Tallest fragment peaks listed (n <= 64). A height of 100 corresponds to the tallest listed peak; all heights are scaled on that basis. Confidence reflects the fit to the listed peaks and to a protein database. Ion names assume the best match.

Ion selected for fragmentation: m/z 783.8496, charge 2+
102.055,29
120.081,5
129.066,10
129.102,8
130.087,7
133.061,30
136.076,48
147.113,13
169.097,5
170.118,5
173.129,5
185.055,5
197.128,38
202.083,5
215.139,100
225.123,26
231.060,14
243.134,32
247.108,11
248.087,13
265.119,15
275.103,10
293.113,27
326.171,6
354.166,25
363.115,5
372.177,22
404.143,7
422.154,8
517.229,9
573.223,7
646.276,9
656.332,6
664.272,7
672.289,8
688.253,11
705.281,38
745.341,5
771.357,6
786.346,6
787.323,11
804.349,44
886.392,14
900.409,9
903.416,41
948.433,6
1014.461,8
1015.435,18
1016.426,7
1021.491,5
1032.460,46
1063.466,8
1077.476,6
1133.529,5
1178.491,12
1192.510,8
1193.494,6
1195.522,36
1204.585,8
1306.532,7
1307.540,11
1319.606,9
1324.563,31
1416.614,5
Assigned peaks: y1 +N at 133.06, y2 +D at 248.09, y3 +D at 363.12, y6 +RDA at 705.28, y7 +V at 804.35, y8 +V at 903.42, y9 +E at 1032.46, y10 +Y at 1195.52, y11 +E at 1324.56, b2 +EI at 243.13, b3 +E at 372.18, b10 at 1204.59, b11 +D at 1319.61, y2-NH3 at 231.06, y6-NH3 at 688.25, y7-NH3 at 787.32, y8-NH3 at 886.39, y9-NH3 at 1015.44, y10-NH3 at 1178.49, y11-NH3 at 1307.54, b2-H2O at 225.12, b3-H2O at 354.17, b4-H2O at 517.23, b5-H2O at 646.28, b6-H2O at 745.34, a1 at 102.06, a2 at 215.14, EY-CO internal at 265.12, EY-H2O internal at 275.10, EY internal at 293.11, EYE-H2O internal at 404.14, EYE internal at 422.15, immonium Y at 136.08
Match: EIEYEVVRDADDN
Conf.: 99%
PTMs: none; Formula: C65H99N17O28; Calculated mass: 1565.6845 Da; Mass error: +0.1 ppm; Intensity explained: 76%; Bonds covered: 9 of 12; Source protein: Carbamoyl-phosphate synthase [ammonia], mitochondrial (CPS1, P31327); Precursor neutral mass: 1565.685 Da; Residues the ladder does not order: E1-I2, R8-A10

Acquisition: The material is from Homo sapiens. The sample: method: Q Exactive, LC-MS/MS. The spectra were recorded with HCD fragmentation.